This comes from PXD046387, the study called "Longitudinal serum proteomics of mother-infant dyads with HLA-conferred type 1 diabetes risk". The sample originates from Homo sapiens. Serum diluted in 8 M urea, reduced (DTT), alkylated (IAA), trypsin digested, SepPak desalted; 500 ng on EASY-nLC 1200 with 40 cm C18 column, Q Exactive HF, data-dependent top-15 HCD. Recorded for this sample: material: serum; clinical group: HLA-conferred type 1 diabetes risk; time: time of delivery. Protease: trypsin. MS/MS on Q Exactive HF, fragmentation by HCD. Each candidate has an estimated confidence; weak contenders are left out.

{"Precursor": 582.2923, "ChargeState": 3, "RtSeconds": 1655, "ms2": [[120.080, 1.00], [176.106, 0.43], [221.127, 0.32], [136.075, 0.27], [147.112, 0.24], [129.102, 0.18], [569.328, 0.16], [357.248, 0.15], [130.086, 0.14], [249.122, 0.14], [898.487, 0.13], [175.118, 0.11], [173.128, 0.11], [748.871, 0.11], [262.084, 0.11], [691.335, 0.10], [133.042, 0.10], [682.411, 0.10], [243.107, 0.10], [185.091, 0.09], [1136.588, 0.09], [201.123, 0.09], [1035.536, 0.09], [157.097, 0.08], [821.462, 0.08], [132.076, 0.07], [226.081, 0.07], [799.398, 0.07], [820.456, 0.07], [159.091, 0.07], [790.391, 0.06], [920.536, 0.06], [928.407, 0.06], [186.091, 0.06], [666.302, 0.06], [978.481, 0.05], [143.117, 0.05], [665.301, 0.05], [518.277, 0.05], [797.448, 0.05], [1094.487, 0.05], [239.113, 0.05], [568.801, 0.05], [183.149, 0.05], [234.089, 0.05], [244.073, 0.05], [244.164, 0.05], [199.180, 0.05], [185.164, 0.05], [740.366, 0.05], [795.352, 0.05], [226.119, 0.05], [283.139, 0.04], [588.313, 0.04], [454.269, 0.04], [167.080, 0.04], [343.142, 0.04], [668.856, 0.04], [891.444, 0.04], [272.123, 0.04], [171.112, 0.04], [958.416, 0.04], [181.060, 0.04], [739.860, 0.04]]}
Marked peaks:
120.080 → imm F
129.102 → y1-H2O
130.086 → y1-NH3
133.042 → imm C(cam)
147.112 → y1
173.128 → TV-CO internal
201.123 → TV internal
221.127 → a2
234.089 → TC[Carbamidomethyl]-CO internal
239.113 → TH internal
244.073 → TC[Carbamidomethyl]-H2O internal
249.122 → b2
262.084 → TC[Carbamidomethyl] internal
357.248 → y3
454.269 → y4-H2O
518.277 → y9^2+
568.801 → y10^2+
569.328 → y5
668.856 → y12^2+
682.411 → y6
739.860 → y13-H2O^2+
740.366 → y13-NH3^2+
748.871 → y13^2+
790.391 → y14-H2O^2+
797.448 → y7
799.398 → y14^2+
898.487 → y8
1035.536 → y9
1136.588 → y10
Candidates: {"FTC[Carbamidomethyl]TVTHTDLPS[Formyl]PLK": "fairly confident, 90%"}
Elemental formula: C77H121N19O25S
Calculated monoisotopic mass: 1743.8502 Da
Explained intensity: 59%
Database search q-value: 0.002
Observed mass: 1743.855 Da